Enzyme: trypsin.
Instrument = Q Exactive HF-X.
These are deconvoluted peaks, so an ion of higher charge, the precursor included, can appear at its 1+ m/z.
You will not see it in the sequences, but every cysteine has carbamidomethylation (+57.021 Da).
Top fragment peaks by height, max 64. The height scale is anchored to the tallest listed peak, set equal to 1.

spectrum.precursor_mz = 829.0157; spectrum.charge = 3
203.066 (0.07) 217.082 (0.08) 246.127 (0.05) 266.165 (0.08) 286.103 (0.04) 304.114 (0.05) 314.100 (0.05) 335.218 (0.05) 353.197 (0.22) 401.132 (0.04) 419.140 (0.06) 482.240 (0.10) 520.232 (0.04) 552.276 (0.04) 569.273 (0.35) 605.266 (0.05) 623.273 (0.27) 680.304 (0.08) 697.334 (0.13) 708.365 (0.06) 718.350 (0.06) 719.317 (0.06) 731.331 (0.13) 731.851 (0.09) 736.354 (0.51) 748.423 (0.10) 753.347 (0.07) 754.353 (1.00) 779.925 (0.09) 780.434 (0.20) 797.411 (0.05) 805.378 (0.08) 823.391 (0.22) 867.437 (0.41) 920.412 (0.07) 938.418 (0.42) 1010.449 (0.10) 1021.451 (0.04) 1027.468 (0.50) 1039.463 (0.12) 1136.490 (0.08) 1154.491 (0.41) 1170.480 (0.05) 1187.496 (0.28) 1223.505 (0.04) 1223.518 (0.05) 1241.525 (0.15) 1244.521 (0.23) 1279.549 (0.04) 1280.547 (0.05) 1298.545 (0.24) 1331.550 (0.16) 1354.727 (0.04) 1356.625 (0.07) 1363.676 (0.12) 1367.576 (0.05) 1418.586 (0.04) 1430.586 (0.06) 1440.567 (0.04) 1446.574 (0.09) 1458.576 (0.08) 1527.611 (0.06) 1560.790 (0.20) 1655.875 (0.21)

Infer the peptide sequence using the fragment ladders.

The precursor is at m/z 829.0157, its charge is 3+, and its neutral mass is 2484.025 Da.

y ladder from the C-terminus, baseline water + proton = 19.018:
y? 266.165: +247.147 = residues left unassigned
y? 353.197: +87.032 = S
y? 482.240: +129.043 = E
y? 569.273: +87.033 = S
y? 697.334: +128.061 = Q
y? 754.353: +57.019 = G
y? 867.437: +113.084 = L/I
y? 1027.468: +160.031 = C(+57.02)
y? 1187.496: +160.028 = C(+57.02)
y? 1244.521: +57.025 = G
y? 1331.550: +87.029 = S
y? 1446.574: +115.024 = D
Taking the last y ion from MH+ leaves 1038.46 = residues left unassigned

b series, N-terminal residue first, counted from a proton (1.007):
b? 623.273: +622.266 = residues left unassigned
b? 736.354: +113.081 = L/I
b? 823.391: +87.037 = S
b? 938.418: +115.027 = D
b? 1039.463: +101.045 = T
b? 1154.491: +115.028 = D
b? 1241.525: +87.034 = S
b? 1298.545: +57.020 = G
b? 1458.576: +160.031 = C(+57.02)

The steps fix <gap 622.266>LSDTDSGCCLGQSES<gap 247.147>, where a mass stands for residues that they leave open. Mass does not tell L from I, so L stands for either.

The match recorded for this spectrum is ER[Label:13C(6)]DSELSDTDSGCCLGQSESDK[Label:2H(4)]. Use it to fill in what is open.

622.266 Da is ER[Label:13C(6)]DSE, whose residues add up to 622.265.
247.147 Da is DK[Label:2H(4)], whose residues add up to 247.147.
The peptide's calculated mass is 2484.026 Da.

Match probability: 0.99
Assigned peaks:
y2: 266.165
y3: 353.197
y4: 482.240
y5: 569.273
y6: 697.334
y7: 754.353
y8: 867.437
y9: 1027.468
y10: 1187.496
y11: 1244.521
y12: 1331.550
y13: 1446.574
b5: 623.273
b6: 736.354
b7: 823.391
b8: 938.418
b9: 1039.463
b9^2: 520.232
b10: 1154.491
b11: 1241.525
b12: 1298.545
b13: 1458.576
y6-NH3: 680.304
y9-NH3: 1010.449
y10-NH3: 1170.480
b5-H2O: 605.266
b6-H2O: 718.350
b7-H2O: 805.378
b8-H2O: 920.412
b9-H2O: 1021.451
b10-H2O: 1136.490
b11-H2O: 1223.518
b13-H2O: 1440.567
a6: 708.365
a13: 1430.586
internal-DS: 203.066
internal-SE: 217.082
internal-SDT-H2O: 286.103
internal-SDT: 304.114
internal-SDTD: 419.140